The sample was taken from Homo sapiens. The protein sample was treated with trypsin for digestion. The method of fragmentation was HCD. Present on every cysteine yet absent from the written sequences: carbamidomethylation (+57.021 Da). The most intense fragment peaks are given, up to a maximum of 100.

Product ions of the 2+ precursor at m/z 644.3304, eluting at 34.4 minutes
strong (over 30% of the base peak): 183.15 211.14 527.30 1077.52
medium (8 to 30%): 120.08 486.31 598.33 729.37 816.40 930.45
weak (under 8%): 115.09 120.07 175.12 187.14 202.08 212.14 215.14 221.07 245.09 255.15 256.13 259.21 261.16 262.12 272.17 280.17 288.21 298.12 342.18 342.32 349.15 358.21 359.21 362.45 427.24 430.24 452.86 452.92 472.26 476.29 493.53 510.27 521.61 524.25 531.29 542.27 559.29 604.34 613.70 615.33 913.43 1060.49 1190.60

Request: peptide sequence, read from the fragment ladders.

The precursor, m/z 644.3304 with charge state 2+, has neutral mass 1286.646 Da.

y series, read from the C-terminus, starting from water plus a proton (19.018):
y1 175.12: +156.10 = R
y2 272.17: +97.05 = P
y3 359.21: +87.04 = S
y4 430.24: +71.03 = A
y5 527.30: +97.06 = P
y6 598.33: +71.03 = A
y7 729.37: +131.04 = M
y8 816.40: +87.03 = S
y9 930.45: +114.05 = N
y10 1077.52: +147.07 = F
y11 1190.60: +113.08 = L/I
Difference between MH+ and the last y ion: 97.05 = P

b series (read from the N-terminus; start 1.007, a proton):
b2 211.14: +210.13 = perhaps L/I + P (order unknown)
b3 358.21: +147.07 = F
b4 472.26: +114.05 = N
b5 559.29: +87.03 = S

So the match is PIFNSMAPASPR, and its mass works out to 1286.644 Da. The steps do not tell L from I, so the letters chosen there are not shown by the ladders.

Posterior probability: 99%
Fragment matches: 120.08: immonium F | 175.12: y1 | 183.15: a2 | 202.08: int(NS) | 211.14: b2 | 255.15: y2-NH3 | 256.13: int(PAS) | 261.16: int(IF) | 262.12: int(FN) | 272.17: y2 | 342.18: y3-NH3 | 349.15: int(FNS) | 358.21: b3 | 359.21: y3 | 430.24: y4 | 472.26: b4 | 510.27: y5-NH3 | 527.30: y5 | 531.29: a5 | 542.27: b5-NH3 | 559.29: b5 | 598.33: y6 | 729.37: y7 | 816.40: y8 | 930.45: y9 | 1060.49: y10-NH3 | 1077.52: y10 | 1190.60: y11